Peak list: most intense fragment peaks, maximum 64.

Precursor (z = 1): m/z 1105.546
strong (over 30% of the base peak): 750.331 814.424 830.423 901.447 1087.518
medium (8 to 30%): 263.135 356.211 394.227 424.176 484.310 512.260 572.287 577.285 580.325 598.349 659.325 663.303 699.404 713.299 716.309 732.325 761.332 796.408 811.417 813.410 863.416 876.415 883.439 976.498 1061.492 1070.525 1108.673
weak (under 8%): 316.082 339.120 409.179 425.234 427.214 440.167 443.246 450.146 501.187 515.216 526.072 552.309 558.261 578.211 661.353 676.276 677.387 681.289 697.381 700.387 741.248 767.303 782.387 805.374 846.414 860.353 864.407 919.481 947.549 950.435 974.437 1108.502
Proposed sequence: EIIKNTDSW
Reliability: high, 99%
PTMs: none
Formula: C49H76N12O17
Calculated mass: 1104.5451 Da
Matched intensity: 46%
Cleavages seen: 8 of 8
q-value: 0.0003
Source protein: Ribonuclease 3 (DROSHA, Q9NRR4)
Taxon: Homo sapiens
Measured neutral mass: 1104.539 Da
Stretches of unproven order: none
Interpreted peaks:
b3	356.211
b4	484.310
b5-18	580.325
b5	598.349
b6	699.404
y6-18	732.325
y6	750.331
b7-18	796.408
b7	814.424
y7	863.416
y7 M+1	864.407
b8-18	883.439
b8	901.447
y8	976.498
precursor-18	1087.518

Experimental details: Organism of origin: Homo sapiens. Pleural effusion cells lysed; HLA class I complexes immunoprecipitated with W6/32 on Protein A resin, eluted with 10% acetic acid, filtered through a 5 kDa cutoff; Evosep One Whisper 20 SPD, timsTOF Pro 2 DDA with iRT peptides. No enzymatic digestion preceded the measurement of these peptides. Acquisition instrument: Bruker Daltonics timsTOF series.